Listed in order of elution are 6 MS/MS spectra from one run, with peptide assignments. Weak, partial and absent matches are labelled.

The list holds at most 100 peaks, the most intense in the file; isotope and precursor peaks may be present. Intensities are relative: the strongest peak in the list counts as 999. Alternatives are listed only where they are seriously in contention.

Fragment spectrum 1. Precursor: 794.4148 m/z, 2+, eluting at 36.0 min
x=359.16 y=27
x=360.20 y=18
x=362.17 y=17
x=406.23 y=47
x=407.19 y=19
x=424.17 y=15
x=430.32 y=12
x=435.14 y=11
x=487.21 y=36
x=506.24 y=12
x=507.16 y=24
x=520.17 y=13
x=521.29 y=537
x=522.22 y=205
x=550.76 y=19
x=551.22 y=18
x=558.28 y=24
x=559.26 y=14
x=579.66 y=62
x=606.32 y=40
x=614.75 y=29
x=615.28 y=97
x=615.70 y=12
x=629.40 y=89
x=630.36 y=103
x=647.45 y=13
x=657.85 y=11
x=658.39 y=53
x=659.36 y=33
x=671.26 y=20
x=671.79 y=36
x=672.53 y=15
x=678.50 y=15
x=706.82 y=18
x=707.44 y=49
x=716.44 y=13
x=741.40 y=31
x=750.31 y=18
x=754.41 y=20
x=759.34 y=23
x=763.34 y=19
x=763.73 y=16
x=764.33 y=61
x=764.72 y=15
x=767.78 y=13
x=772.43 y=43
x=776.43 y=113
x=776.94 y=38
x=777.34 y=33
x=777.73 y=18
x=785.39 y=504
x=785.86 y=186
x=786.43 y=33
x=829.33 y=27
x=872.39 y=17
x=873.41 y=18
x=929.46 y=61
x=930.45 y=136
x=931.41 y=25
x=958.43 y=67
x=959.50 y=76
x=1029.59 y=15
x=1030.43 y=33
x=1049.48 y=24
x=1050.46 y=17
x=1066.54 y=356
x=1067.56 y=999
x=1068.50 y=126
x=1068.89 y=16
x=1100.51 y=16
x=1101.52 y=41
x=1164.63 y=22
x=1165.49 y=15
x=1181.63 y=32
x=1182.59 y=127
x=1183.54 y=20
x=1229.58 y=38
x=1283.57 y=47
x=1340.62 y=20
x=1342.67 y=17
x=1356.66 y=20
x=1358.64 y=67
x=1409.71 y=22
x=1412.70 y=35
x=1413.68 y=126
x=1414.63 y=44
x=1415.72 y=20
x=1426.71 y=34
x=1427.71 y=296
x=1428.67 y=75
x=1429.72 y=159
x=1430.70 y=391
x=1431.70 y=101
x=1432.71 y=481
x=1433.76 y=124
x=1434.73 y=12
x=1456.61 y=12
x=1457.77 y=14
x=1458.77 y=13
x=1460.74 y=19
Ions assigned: 521.29 = b_2; 785.39 = precursor-H2O²⁺; 1066.54 = y_11; 522.22 = b_2+i; 785.86 = precursor-NH3²⁺; 930.45 = a_6; 630.36 = a_3; 615.28 = b_10²⁺; 629.40 = y_7; 958.43 = b_6; 929.46 = y_10; 658.39 = b_3; 406.23 = b_1; 487.21 = y_5; 1412.70 = b_12; 1181.63 = y_12; 741.40 = y_8-NH3; 829.33 = b_5; 359.16 = y_3; 1049.48 = y_11-NH3; 558.28 = y_6; 1164.63 = y_12-NH3; 1050.46 = y_11-NH3+i; 1165.49 = y_12-NH3+i
Possible peptides: {"(+304.21)-TDHGNEAAGALAR as its M+1 isotope": "probable, 95%"}
Formula: C59[13C]7H108N20[15N]2O23
Bond coverage: 9 of 12
Observed mass: 1586.815 Da (M+1 peak)

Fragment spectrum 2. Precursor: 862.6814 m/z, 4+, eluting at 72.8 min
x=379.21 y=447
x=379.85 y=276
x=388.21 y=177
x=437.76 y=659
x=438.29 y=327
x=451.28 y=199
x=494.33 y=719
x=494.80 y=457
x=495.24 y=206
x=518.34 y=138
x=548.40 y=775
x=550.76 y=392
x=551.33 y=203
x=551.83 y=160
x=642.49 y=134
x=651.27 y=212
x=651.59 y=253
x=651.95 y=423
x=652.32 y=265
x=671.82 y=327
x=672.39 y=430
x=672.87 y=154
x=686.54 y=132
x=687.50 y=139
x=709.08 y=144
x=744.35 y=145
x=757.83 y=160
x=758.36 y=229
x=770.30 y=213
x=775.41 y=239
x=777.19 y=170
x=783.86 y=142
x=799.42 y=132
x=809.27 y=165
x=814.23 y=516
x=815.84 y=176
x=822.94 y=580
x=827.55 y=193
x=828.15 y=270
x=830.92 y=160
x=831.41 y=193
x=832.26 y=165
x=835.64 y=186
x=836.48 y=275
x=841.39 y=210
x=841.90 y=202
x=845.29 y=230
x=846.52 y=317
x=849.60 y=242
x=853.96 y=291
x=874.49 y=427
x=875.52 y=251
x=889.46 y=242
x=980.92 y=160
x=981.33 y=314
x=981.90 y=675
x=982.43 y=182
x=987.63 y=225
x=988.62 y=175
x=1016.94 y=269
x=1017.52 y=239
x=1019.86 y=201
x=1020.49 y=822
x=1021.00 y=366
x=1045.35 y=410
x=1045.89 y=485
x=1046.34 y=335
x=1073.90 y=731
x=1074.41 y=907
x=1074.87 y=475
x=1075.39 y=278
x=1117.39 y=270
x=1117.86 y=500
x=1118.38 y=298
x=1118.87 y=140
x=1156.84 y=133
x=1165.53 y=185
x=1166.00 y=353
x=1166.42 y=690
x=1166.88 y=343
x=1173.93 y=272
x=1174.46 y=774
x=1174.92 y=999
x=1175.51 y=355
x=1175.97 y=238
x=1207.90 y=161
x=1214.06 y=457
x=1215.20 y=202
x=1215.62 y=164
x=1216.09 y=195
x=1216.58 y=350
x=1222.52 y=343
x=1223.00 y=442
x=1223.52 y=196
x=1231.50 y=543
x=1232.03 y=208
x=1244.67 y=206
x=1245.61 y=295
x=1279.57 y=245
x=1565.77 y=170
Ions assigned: 1174.92 = y_23²⁺; 1074.41 = y_21²⁺; 981.90 = y_18²⁺; 1231.50 = y_24²⁺; 1117.86 = y_22²⁺; 1045.89 = y_20²⁺; 874.49 = b_7; 828.15 = b_16-H2O²⁺; 1016.94 = y_19²⁺; 875.52 = b_7+i; 775.41 = b_6; 987.63 = b_8; 988.62 = b_8+i; 1215.62 = y_11-NH3; 518.34 = b_3
Possible peptides: {"(+304.21)-GGVVSAVILNSGGAN(+0.98)AC(+57.02)TGPQGFQDTHATAER": "unlikely, 10%", "(+304.21)-GGVVSAVILNSGGANAC(+57.02)TGPQGFQ(+0.98)DTHATAER": "unlikely, 10%", "(+304.21)-GGVVSAVILNSGGANAC(+57.02)TGPQ(+0.98)GFQDTHATAER": "unlikely, 5%", "(+304.21)-GGVVSAVILN(+0.98)SGGANAC(+57.02)TGPQGFQDTHATAER": "unlikely, 5%"}
Observed mass: 3446.696 Da

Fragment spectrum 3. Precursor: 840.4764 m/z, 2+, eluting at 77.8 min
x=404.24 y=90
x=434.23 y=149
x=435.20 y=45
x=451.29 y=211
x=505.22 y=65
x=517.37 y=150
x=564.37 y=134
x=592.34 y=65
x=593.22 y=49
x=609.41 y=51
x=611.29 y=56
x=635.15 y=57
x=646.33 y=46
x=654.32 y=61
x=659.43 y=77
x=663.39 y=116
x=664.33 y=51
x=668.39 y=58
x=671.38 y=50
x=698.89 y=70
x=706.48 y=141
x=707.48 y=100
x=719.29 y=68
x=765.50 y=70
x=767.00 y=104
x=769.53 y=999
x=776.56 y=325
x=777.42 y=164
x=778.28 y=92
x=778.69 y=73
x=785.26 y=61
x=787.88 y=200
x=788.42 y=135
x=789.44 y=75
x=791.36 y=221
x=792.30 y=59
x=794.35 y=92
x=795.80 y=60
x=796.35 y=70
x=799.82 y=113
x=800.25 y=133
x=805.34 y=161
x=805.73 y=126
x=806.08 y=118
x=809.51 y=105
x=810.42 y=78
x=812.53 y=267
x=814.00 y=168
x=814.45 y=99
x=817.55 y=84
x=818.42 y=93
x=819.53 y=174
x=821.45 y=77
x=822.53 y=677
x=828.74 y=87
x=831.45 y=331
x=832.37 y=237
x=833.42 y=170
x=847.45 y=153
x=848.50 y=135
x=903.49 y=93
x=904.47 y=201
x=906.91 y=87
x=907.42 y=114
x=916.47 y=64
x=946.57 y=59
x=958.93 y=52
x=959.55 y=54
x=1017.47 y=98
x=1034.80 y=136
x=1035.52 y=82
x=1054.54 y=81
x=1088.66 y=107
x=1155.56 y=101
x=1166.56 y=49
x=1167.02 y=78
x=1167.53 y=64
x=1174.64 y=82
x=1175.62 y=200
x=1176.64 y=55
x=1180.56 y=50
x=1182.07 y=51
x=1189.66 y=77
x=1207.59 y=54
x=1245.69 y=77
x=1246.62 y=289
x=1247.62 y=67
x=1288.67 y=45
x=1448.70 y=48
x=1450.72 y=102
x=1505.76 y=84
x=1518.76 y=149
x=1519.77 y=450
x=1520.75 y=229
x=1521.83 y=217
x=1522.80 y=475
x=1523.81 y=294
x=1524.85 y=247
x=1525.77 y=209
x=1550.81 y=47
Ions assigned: 776.56 = b_5; 777.42 = b_5+i; 847.45 = b_6; 434.23 = b_1; 564.37 = a_3; 663.39 = b_4; 903.49 = y_8; 1174.64 = y_11; 1245.69 = y_12; 505.22 = b_2; 592.34 = b_3; 664.33 = b_4+i; 435.20 = b_1+i
Possible peptides: {"(+304.21)-EASALAPYVNLAR as its M+1 isotope": "possible, 40%", "(+304.21)-EASALAPYVN(+0.98)LAR": "unlikely, 15%"}
Observed mass: 1678.938 Da (M+1 peak)

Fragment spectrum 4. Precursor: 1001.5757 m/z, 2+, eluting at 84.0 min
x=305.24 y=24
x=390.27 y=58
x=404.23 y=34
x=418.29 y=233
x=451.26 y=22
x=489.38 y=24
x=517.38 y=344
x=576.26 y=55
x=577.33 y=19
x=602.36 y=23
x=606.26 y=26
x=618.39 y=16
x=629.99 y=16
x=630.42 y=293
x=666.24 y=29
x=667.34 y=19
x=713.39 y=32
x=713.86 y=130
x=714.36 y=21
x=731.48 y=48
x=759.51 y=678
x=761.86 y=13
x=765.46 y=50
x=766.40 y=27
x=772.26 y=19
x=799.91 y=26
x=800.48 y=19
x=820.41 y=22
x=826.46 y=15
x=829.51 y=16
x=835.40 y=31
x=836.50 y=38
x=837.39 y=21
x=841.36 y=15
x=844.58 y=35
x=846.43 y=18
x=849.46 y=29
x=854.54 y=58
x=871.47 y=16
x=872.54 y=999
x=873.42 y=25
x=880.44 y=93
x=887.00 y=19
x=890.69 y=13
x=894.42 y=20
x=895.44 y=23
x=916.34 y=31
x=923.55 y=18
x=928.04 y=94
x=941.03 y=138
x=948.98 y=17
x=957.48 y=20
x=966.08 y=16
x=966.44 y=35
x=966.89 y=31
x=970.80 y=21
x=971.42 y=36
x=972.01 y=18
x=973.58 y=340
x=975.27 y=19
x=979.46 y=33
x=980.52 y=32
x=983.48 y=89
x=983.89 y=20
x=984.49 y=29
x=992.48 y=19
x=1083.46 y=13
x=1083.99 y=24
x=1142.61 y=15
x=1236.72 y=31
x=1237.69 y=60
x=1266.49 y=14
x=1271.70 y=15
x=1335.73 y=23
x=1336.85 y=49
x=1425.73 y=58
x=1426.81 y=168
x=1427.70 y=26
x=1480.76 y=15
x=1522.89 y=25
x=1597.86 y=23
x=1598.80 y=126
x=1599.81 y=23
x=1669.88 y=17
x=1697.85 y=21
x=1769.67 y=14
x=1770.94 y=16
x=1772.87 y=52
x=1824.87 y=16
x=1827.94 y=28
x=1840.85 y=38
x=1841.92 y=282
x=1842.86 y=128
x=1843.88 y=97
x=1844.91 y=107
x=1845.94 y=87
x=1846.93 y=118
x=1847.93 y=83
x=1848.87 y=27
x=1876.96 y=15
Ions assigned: 713.86 = y_9²⁺; 1425.73 = y_9; 576.26 = b_3; 765.46 = y_6; 404.23 = b_1; 1236.72 = b_6; 666.24 = y_5; 766.40 = y_6+i; 1522.89 = y_10-H2O; 1597.86 = y_11; 1335.73 = b_7; 894.42 = y_7; 577.33 = b_3+i
Possible peptides: {"(+304.21)-VGDK(+304.21)VEVWFTGR as its M+1 isotope": "likely, 80%"}
Observed mass: 2001.137 Da (M+1 peak)

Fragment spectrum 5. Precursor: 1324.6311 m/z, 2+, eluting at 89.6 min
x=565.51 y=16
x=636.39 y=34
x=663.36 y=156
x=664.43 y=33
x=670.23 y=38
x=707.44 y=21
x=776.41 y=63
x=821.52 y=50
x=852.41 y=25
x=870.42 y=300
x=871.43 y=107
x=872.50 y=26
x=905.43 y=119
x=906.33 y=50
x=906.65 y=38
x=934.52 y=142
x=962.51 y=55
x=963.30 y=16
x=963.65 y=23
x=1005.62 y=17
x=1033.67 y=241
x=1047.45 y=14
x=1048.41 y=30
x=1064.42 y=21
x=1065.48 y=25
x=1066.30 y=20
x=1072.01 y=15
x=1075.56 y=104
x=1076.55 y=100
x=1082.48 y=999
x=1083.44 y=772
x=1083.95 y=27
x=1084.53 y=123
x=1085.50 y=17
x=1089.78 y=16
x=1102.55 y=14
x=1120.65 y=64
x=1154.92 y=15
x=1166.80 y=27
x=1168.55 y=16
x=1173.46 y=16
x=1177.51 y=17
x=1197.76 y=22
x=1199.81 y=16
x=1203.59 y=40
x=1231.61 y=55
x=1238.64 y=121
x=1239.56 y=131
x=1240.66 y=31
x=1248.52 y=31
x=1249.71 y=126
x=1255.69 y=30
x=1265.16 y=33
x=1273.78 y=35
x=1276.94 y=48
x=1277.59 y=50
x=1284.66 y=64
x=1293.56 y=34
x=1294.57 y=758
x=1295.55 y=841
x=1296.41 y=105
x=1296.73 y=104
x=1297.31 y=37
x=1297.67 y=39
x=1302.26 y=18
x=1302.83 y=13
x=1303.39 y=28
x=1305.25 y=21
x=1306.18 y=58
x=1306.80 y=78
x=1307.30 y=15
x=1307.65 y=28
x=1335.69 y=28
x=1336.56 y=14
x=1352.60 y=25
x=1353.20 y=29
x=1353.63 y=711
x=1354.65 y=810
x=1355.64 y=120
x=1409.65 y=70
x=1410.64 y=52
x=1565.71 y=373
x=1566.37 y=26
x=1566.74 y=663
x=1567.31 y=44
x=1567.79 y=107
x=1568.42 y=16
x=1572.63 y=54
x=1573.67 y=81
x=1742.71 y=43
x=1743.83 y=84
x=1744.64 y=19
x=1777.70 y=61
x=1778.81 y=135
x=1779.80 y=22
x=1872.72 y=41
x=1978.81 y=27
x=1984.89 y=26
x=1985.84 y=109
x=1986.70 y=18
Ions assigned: 1082.48 = y_10; 1083.44 = y_10+i; 1294.57 = y_12; 1353.63 = b_9; 1565.71 = b_11; 870.42 = y_8; 663.36 = b_3; 934.52 = a_6; 1238.64 = b_8; 905.43 = b_5; 871.43 = y_8+i; 1075.56 = b_7; 1409.65 = y_13; 776.41 = b_4; 1777.70 = b_13; 962.51 = b_6; 1572.63 = y_14; 1410.64 = y_13+i; 1277.59 = y_12-NH3; 906.33 = b_5+i; 1742.71 = y_16; 670.23 = y_6; 664.43 = b_3+i; 1335.69 = b_9-H2O; 1984.89 = y_18; 1065.48 = y_10-NH3; 852.41 = y_8-H2O; 1064.42 = y_10-H2O; 1066.30 = y_10-NH3+i; 1336.56 = b_9-H2O+i
Possible peptides: {"(+304.21)-GWDLEGLYDPDPDSIGTSYSR as its M+1 isotope": "confident, 99%"}
Formula: C111[13C]7H172N26[15N]2O41
Bond coverage: 10 of 20
Observed mass: 2647.248 Da (M+1 peak)

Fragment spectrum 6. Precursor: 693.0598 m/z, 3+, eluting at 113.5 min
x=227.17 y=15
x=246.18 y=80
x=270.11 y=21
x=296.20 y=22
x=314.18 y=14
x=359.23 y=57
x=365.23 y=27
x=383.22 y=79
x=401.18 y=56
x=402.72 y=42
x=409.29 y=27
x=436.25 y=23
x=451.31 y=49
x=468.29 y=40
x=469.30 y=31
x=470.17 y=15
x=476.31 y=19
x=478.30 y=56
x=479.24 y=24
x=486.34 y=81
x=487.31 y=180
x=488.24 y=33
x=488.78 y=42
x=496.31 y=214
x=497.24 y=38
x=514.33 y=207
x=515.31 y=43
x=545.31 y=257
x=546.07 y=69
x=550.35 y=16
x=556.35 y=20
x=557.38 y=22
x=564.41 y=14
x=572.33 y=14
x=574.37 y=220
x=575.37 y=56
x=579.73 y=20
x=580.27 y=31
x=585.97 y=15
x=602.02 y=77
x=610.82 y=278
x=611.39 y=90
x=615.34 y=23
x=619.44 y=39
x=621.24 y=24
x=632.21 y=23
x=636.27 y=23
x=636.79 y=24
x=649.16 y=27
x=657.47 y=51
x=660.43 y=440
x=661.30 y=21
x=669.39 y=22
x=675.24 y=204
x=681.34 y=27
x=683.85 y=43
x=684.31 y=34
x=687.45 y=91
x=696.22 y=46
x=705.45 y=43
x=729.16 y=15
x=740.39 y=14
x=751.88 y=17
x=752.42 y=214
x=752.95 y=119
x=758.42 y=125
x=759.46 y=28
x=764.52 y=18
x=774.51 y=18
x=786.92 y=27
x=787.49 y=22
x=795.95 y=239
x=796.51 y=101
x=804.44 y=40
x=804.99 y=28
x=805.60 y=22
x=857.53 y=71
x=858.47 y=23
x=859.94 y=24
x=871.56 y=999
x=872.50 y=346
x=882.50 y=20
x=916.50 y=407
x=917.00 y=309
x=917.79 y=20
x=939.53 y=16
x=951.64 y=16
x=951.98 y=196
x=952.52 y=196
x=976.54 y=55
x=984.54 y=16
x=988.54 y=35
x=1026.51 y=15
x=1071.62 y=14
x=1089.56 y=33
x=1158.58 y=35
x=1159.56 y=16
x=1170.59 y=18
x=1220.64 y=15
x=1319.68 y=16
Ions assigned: 660.43 = b_10²⁺; 916.50 = b_15²⁺; 610.82 = b_9²⁺; 545.31 = b_8²⁺; 795.95 = b_13²⁺; 574.37 = y_5; 752.42 = b_12²⁺; 951.98 = b_16²⁺; 487.31 = y_4; 758.42 = y_7; 246.18 = y_2; 857.53 = y_8; 359.23 = y_3; 575.37 = y_5+i; 976.54 = b_7; 705.45 = b_4; 804.44 = b_5; 988.54 = y_9; 488.24 = y_4+i; 1089.56 = b_8; 759.46 = y_7+i; 859.94 = b_14²⁺; 858.47 = y_8+i; 669.39 = y_6-H2O; 556.35 = y_5-H2O; 1220.64 = b_9
Possible peptides: {"(+304.21)-TDIAVGDLMVALSQLAR": "probable, 90%"}
Formula: C84[13C]7H158N22[15N]2O28S
Precursor mass error: +0.1 ppm
Bond coverage: 11 of 16
Observed mass: 2076.158 Da

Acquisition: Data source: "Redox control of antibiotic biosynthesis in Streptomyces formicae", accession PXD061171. Taxon: Streptomyces formicae. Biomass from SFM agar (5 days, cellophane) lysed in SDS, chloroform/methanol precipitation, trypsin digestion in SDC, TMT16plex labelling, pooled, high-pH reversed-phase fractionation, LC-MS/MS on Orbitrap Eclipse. Experimental condition: material: whole-cell biomass; medium: SFM agar; time: 5 days growth. Protease used: trypsin. The peptide ions were fragmented by CID; the mass spectrometer was Orbitrap Eclipse. MS2 resolution: low (0.5 m/z tolerance).